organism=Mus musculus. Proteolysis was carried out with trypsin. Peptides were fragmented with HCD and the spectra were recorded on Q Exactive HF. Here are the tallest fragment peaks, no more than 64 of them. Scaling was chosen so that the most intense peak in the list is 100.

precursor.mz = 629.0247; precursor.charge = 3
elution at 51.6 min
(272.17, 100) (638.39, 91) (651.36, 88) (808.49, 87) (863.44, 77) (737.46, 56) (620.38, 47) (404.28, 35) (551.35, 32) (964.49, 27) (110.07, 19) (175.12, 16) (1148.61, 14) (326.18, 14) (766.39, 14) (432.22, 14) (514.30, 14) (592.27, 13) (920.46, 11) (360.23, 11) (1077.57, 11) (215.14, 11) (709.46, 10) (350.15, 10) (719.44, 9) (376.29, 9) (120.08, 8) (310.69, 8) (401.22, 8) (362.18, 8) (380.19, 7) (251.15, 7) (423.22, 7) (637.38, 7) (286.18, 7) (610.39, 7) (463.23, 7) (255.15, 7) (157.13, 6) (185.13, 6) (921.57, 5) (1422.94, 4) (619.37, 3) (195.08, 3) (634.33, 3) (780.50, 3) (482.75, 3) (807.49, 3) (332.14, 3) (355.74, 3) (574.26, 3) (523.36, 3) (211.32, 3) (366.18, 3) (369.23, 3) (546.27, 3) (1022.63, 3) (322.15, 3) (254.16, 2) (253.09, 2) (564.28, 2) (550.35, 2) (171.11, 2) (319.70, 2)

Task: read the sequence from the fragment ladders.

Converting the precursor at m/z 629.0247 (3+) to neutral mass gives 1884.052 Da.

y series (read from the C-terminus; start 19.018, water plus a proton):
y1 175.12: +156.10 = R
y2 272.17: +97.05 = P
y3 401.22: +129.05 = E
y4 514.30: +113.08 = L/I
y5 651.36: +137.06 = H
y6 766.39: +115.03 = D
y7 863.44: +97.05 = P
y8 964.49: +101.05 = T
y9 1077.57: +113.08 = L/I
y10 1148.61: +71.04 = A
Delta (MH+ - last y): 736.45 = an open gap

b ladder as read from the N-terminus, with a proton (1.007) as the base:
b1 404.28: +403.27 = V with the terminal +304.21
b2 551.35: +147.07 = F
b3 638.39: +87.04 = S
b4 737.46: +99.07 = V
b5 808.49: +71.03 = A
b6 921.57: +113.08 = L/I
b7 1022.63: +101.06 = T

It matches (tmtpro)-VFSVAITPDHLEPR, which is 1884.043 Da by calculation. The masses do not tell L from I, so that choice is not read from the ladders.

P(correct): 0.99
Labelled peaks: [(175.12, "y1"), (272.17, "y2"), (401.22, "y3"), (514.30, "y4"), (651.36, "y5"), (326.18, "y5^2"), (766.39, "y6"), (863.44, "y7"), (432.22, "y7^2"), (964.49, "y8"), (482.75, "y8^2"), (1077.57, "y9"), (1148.61, "y10"), (404.28, "b1"), (551.35, "b2"), (638.39, "b3"), (737.46, "b4"), (808.49, "b5"), (921.57, "b6"), (1022.63, "b7"), (254.16, "y2-H2O"), (255.15, "y2-NH3"), (634.33, "y5-NH3"), (423.22, "y7-H2O^2"), (620.38, "b3-H2O"), (719.44, "b4-H2O"), (376.29, "a1"), (523.36, "a2"), (610.39, "a3"), (709.46, "a4"), (780.50, "a5"), (157.13, "internal-AI-CO"), (171.11, "internal-VA"), (185.13, "internal-AI"), (215.14, "internal-IT"), (251.15, "internal-HL"), (253.09, "internal-DH"), (286.18, "internal-AIT"), (350.15, "internal-PDH"), (362.18, "internal-HLE-H2O"), (366.18, "internal-DHL"), (380.19, "internal-HLE"), (463.23, "internal-PDHL"), (592.27, "internal-PDHLE"), (110.07, "immonium H"), (120.08, "immonium F")]